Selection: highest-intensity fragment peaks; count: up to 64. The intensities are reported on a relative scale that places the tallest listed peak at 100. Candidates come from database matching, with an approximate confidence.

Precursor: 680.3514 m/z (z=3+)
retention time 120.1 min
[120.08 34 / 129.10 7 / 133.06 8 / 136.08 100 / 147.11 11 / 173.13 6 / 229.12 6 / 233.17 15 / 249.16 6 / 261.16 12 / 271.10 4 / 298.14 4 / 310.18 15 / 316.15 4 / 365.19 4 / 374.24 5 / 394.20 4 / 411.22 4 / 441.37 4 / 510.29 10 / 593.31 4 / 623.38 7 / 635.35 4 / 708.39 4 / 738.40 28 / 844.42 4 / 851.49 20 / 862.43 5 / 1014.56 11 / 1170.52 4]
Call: LFLTNESGYYLDISLYK
Conf.: 0.50
Other contenders: LFITNESGYYLDISLYK, probability 0.50
Labelled peaks, taking the likeliest candidate:
120.08  F immonium
129.10  y1-H2O
136.08  Y immonium
147.11  y1
229.12  internal-LD
233.17  a2
261.16  b2
298.14  internal-DIS-H2O
310.18  y2
316.15  internal-DIS
374.24  b3
510.29  y4
623.38  y5
738.40  y6
844.42  b8-H2O
851.49  y7
862.43  b8
1014.56  y8

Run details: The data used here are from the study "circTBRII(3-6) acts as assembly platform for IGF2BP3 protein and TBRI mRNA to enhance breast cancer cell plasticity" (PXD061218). The sample was prepared from Homo sapiens. Experimental condition: strain: MDA-MB-231; material: cell lysate; extract: RNA pull-down with biotinylated antisense probe, on-bead tryptic digest. Protein cleavage by trypsin. Fragmentation was carried out by HCD, with Orbitrap Exploris 480 as the instrument.